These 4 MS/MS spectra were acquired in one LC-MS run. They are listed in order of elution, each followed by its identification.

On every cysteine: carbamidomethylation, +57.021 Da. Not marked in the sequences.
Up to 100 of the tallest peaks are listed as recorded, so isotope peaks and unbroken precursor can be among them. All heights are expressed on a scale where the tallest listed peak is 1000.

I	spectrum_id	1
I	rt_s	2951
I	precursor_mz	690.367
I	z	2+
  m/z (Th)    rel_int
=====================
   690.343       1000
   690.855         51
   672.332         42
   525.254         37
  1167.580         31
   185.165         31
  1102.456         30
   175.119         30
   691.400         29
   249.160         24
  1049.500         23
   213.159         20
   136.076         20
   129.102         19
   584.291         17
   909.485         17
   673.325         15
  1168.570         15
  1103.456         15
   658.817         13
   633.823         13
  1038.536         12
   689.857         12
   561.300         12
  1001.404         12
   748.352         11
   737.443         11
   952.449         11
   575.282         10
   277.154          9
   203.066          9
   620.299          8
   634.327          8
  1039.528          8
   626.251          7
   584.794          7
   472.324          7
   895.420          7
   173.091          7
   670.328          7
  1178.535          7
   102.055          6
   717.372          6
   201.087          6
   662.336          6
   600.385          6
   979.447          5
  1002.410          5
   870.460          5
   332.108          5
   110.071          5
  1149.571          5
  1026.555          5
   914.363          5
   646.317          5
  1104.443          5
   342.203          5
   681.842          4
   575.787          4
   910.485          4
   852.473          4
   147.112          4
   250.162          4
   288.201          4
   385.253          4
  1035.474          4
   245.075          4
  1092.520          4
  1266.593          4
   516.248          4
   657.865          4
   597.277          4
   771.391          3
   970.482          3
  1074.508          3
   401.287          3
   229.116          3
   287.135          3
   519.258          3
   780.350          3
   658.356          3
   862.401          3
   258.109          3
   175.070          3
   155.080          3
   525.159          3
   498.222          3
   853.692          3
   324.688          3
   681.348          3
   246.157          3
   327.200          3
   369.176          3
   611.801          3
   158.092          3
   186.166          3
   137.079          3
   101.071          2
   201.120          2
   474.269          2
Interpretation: IVEEGDHQALIR
How sure: near certain
Modifications: none
Chemical formula: C59H98N18O20
Bond coverage: 11 of 11
Ion assignments: 101.071 = Imm-Q, 102.055 = Imm-E, 110.071 = Imm-H, 158.092 = y1-NH3, 175.119 = y1, 185.165 = a2, 186.166 = a2 isotope, 213.159 = b2, 288.201 = y2, 342.203 = b3, 401.287 = y3, 472.324 = y4, 575.282 = y10-H2O^2+, 575.787 = y10-H2O^2+ isotope, 584.291 = y10^2+, 584.794 = y10^2+ isotope, 600.385 = y5, 633.823 = y11^2+, 634.327 = y11^2+ isotope, 681.842 = precursor-NH3^2+, 737.443 = y6, 780.350 = b7, 852.473 = y7, 909.485 = y8, 910.485 = y8 isotope, 979.447 = b9, 1038.536 = y9, 1074.508 = b10-H2O, 1092.520 = b10, 1149.571 = y10-H2O, 1167.580 = y10
Further peaks fit a co-eluting peptide: SDEPGFQTDQTR (2+, m/z 690.81): 203.066 = b2, 332.108 = b3, 620.299 = y5, 895.420 = y7, 952.449 = y8, 1049.500 = y9, 1178.535 = y10

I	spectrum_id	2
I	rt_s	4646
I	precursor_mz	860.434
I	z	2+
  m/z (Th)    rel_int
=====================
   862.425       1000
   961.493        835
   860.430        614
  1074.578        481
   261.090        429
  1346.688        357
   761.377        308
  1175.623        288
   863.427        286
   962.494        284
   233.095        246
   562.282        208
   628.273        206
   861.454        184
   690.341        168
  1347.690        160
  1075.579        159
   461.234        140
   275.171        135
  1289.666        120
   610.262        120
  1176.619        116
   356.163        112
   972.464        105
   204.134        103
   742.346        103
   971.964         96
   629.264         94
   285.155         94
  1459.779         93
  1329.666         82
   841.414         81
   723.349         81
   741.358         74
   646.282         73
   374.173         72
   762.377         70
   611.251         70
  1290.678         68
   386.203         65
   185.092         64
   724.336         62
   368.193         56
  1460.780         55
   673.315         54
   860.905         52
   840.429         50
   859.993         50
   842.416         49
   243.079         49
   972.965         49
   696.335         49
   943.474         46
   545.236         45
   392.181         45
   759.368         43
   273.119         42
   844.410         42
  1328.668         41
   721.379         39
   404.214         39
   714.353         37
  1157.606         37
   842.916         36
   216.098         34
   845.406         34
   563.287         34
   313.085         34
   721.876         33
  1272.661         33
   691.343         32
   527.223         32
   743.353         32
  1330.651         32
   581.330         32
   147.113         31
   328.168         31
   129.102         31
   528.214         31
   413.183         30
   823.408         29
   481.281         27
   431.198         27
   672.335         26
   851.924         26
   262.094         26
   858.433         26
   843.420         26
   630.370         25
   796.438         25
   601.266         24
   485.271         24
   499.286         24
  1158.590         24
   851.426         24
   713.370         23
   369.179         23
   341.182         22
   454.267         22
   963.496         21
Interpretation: EMLGNTLVTAQTGEAGK
How sure: near certain
Modifications: none
Chemical formula: C71H122N20O27S
Bond coverage: 15 of 16
Ion assignments: 129.102 = y1-H2O, 147.113 = y1, 204.134 = y2, 216.098 = internal NT, 233.095 = a2, 243.079 = b2-H2O, 261.090 = b2, 262.094 = b2 isotope, 273.119 = internal GNT, 275.171 = y3, 285.155 = internal LGN, 356.163 = b3-H2O, 374.173 = b3, 386.203 = y4-H2O, 404.214 = y4, 413.183 = b4-H2O, 431.198 = b4, 461.234 = y5, 527.223 = b5-H2O, 528.214 = b5-NH3, 545.236 = b5, 562.282 = y6, 563.287 = y6 isotope, 628.273 = b6-H2O, 629.264 = b6-NH3, 646.282 = b6, 672.335 = y7-H2O, 673.315 = y7-NH3, 690.341 = y7, 691.343 = y7 isotope, 721.379 = y15-H2O^2+, 721.876 = y15-H2O^2+ isotope, 741.358 = b7-H2O, 742.346 = b7-NH3, 743.353 = b7-NH3 isotope, 759.368 = b7, 761.377 = y8, 762.377 = y8 isotope, 840.429 = b8-H2O, 841.414 = b8-NH3, 842.416 = b8-NH3 isotope, 843.420 = b8-NH3 2nd isotope, 844.410 = y9-H2O, 845.406 = y9-H2O isotope, 851.426 = precursor-H2O^2+, 851.924 = precursor-H2O^2+ isotope, 858.433 = b8, 860.430 = precursor^2+, 862.425 = y9, 863.427 = y9 isotope, 943.474 = y10-H2O, 961.493 = y10, 962.494 = y10 isotope, 963.496 = y10 2nd isotope, 1074.578 = y11, 1075.579 = y11 isotope, 1157.606 = y12-H2O, 1158.590 = b11, 1175.623 = y12, 1176.619 = y12 isotope, 1289.666 = y13, 1290.678 = y13 isotope, 1328.668 = y14-H2O, 1329.666 = y14-NH3, 1346.688 = y14, 1347.690 = y14 isotope, 1459.779 = y15, 1460.780 = y15 isotope

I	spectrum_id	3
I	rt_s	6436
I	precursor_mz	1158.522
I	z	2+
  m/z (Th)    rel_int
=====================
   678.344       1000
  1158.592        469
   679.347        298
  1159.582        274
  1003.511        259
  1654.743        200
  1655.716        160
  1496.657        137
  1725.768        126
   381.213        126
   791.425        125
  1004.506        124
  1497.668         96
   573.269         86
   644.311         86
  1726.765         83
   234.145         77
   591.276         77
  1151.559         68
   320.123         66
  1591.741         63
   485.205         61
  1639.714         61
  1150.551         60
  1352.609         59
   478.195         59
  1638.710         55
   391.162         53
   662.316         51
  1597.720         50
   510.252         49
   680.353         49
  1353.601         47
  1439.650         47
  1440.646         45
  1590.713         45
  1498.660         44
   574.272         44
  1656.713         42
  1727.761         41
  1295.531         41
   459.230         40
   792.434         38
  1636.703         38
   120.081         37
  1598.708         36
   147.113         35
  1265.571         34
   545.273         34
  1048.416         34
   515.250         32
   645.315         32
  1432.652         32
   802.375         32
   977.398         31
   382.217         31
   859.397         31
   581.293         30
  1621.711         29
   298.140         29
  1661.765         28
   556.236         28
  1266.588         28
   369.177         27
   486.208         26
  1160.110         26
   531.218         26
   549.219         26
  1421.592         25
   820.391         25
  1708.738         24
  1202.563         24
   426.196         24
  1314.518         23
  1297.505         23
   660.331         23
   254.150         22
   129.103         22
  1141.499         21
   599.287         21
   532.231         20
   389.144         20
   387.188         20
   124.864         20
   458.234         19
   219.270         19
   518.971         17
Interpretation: GFDASLAGTGSSDM(+15.99)PDIPAEFSK
How sure: near certain
Modifications: oxidation on M14
Chemical formula: C99H150N24O38S
Bond coverage: 19 of 22
Ion assignments: 120.081 = Imm-F, 129.103 = y1-H2O, 147.113 = y1, 234.145 = y2, 298.140 = internal PAE, 320.123 = b3, 381.213 = y3, 382.217 = y3 isotope, 387.188 = internal DASL, 391.162 = b4, 478.195 = b5, 510.252 = y4, 573.269 = b6-H2O, 574.272 = b6-H2O isotope, 581.293 = y5, 591.276 = b6, 644.311 = b7-H2O, 645.315 = b7-H2O isotope, 660.331 = y6-H2O, 662.316 = b7, 678.344 = y6, 679.347 = y6 isotope, 680.353 = y6 2nd isotope, 791.425 = y7, 792.434 = y7 isotope, 802.375 = b9-H2O, 820.391 = b9, 859.397 = b10-H2O, 1003.511 = y9, 1004.506 = y9 isotope, 1150.551 = y10, 1151.559 = y10 isotope, 1265.571 = y11, 1295.531 = b14-H2O, 1352.609 = y12, 1353.601 = y12 isotope, 1432.652 = y14-CH4SO, 1439.650 = y13, 1440.646 = y13 isotope, 1496.657 = y14, 1497.668 = y14 isotope, 1498.660 = y14 2nd isotope, 1597.720 = y15, 1636.703 = y16-H2O, 1638.710 = b17, 1639.714 = b17 isotope, 1654.743 = y16, 1661.765 = y17-CH4SO, 1708.738 = y17-NH3, 1725.768 = y17, 1726.765 = y17 isotope, 1727.761 = y17 2nd isotope

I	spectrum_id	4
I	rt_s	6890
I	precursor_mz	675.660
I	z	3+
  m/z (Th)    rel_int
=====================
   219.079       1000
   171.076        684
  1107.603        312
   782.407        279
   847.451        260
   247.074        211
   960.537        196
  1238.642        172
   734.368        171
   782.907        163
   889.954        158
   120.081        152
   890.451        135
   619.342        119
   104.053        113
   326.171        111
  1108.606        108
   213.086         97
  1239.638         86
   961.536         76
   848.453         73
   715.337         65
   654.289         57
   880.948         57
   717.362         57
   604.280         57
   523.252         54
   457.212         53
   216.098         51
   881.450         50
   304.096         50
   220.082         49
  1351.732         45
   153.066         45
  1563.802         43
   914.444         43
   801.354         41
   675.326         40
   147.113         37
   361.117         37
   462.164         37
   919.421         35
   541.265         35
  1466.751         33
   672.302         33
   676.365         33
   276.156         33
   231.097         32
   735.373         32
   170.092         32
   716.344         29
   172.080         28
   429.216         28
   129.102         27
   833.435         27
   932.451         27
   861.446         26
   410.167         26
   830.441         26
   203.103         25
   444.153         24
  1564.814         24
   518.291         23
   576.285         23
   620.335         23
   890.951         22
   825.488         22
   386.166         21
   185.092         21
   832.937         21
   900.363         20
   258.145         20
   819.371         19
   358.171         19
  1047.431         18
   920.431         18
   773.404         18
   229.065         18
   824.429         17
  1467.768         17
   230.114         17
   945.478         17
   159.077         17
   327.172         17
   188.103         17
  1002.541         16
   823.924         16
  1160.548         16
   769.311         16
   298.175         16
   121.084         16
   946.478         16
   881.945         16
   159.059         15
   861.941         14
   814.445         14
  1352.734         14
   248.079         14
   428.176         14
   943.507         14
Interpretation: DMGGTPDLMFIIDTNKEK
How sure: near certain
Modifications: none
Chemical formula: C87H141N21O30S2
Bond coverage: 15 of 17
Ion assignments: 104.053 = Imm-M, 120.081 = Imm-F, 121.084 = Imm-F isotope, 129.102 = y1-H2O, 147.113 = y1, 159.077 = internal GT, 185.092 = internal PD-CO, 188.103 = internal TN-CO, 213.086 = internal PD, 216.098 = internal TN, 219.079 = a2, 220.082 = a2 isotope, 229.065 = b2-H2O, 247.074 = b2, 248.079 = b2 isotope, 258.145 = y2-H2O, 276.156 = y2, 304.096 = b3, 326.171 = internal PDL, 327.172 = internal PDL isotope, 361.117 = b4, 444.153 = b5-H2O, 457.212 = internal PDLM, 462.164 = b5, 518.291 = y4, 604.280 = internal PDLMF, 619.342 = y5, 717.362 = internal PDLMFI, 734.368 = y6, 735.373 = y6 isotope, 769.311 = b8-H2O, 773.404 = y13-H2O^2+, 782.407 = y13^2+, 782.907 = y13^2+ isotope, 823.924 = y14-H2O^2+, 824.429 = y14-H2O^2+ isotope, 832.937 = y14^2+, 833.435 = y14^2+ isotope, 847.451 = y7, 848.453 = y7 isotope, 861.446 = y15^2+, 861.941 = y15^2+ isotope, 880.948 = y16-H2O^2+, 881.450 = y16-H2O^2+ isotope, 881.945 = y16-H2O^2+ 2nd isotope, 889.954 = y16^2+, 890.451 = y16^2+ isotope, 890.951 = y16^2+ 2nd isotope, 900.363 = b9-H2O, 943.507 = y8-NH3, 960.537 = y8, 961.536 = y8 isotope, 1047.431 = b10-H2O, 1107.603 = y9, 1108.606 = y9 isotope, 1238.642 = y10, 1239.638 = y10 isotope, 1351.732 = y11, 1352.734 = y11 isotope, 1466.751 = y12, 1563.802 = y13, 1564.814 = y13 isotope

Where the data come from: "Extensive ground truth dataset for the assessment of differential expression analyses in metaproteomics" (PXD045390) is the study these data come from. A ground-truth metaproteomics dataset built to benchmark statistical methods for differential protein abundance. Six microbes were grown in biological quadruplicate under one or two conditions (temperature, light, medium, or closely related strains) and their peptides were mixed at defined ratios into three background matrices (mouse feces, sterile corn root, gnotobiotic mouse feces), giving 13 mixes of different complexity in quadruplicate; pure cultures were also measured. Protease for the digest: trypsin. MS/MS on Orbitrap Exploris 480, fragmentation by HCD.